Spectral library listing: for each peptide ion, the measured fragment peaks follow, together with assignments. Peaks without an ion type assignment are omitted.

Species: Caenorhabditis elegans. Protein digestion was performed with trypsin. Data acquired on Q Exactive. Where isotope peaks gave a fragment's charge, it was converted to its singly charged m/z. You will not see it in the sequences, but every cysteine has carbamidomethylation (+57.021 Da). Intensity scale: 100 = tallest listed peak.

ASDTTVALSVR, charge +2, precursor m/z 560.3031
141.065,8% "b2-H2O+"
158.092,23% "y1-NH3+"
159.076,10% "b2+"
175.119,100% "y1+"
256.091,6% "b3-H2O+"
361.219,6% "y3+"
375.149,4% "b4+"
474.302,15% "y4+"
545.337,34% "y5+"
644.410,31% "y6+"
745.457,23% "y7+"
846.503,6% "y8+"
961.529,4% "y9+"
Confidence in the match: 99%